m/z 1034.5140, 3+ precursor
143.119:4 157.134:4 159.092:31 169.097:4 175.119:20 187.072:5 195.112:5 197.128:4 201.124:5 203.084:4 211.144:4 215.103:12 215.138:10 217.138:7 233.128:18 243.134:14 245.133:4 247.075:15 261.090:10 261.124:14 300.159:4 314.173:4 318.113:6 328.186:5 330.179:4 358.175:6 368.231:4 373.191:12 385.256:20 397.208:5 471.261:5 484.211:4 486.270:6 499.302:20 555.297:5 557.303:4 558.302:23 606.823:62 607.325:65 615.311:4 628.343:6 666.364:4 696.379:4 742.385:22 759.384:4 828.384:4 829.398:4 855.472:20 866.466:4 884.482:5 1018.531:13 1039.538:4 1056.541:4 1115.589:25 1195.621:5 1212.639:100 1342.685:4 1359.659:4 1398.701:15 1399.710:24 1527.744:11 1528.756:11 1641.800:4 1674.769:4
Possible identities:
1. VDIWSLGIMAIEM(ox)VEGEPPYLNENPLR | 65%
2. VDIWSLGIM(ox)AIEMVEGEPPYLNENPLR | 30%
The fragments leave the site open.
What each peak is under the best match:
143.119 4 ?
157.134 4 ?
159.092 31 imm(W)
169.097 4 ?
175.119 20 y1
187.072 5 EG internal
195.112 5 PP internal
197.128 4 ?
201.124 5 SL internal
203.084 4 MA internal
211.144 4 PL internal
215.103 12 b2
215.138 10 IE-CO internal
217.138 7 IM-CO internal
233.128 18 PY-CO internal
243.134 14 IE internal
245.133 4 IM internal
247.075 15 ?
261.090 10 ?
261.124 14 PY internal
300.159 4 ?
314.173 4 AIE internal
318.113 6 ?
328.186 5 b3
330.179 4 ?
358.175 6 PPY internal
368.231 4 y3-NH3
373.191 12 GIMA internal
385.256 20 y3
397.208 5 ?
471.261 5 PPYL internal
484.211 4 ?
486.270 6 ?
499.302 20 y4
555.297 5 ?
557.303 4 ?
558.302 23 y9^2+
606.823 62 y10^2+
607.325 65 y10^2+ iso1
615.311 4 ?
628.343 6 y5
666.364 4 ?
696.379 4 b6-H2O
742.385 22 y6
759.384 4 ?
828.384 4 ?
829.398 4 ?
855.472 20 y7
866.466 4 ?
884.482 5 b8
1018.531 13 y8
1039.538 4 ?
1056.541 4 ?
1115.589 25 y9
1195.621 5 y10-NH3
1212.639 100 y10
1342.685 4 ?
1359.659 4 ?
1398.701 15 y12
1399.710 24 y12 iso1
1527.744 11 y13
1528.756 11 y13 iso1
1641.800 4 ?
1674.769 4 ?

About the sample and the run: The sample analysed here came from Felis catus. Recorded for this sample: material: brain tissue; health: healthy. Peptides were generated by digestion with trypsin. The peptide ions were fragmented by HCD; the mass spectrometer was Q Exactive HF.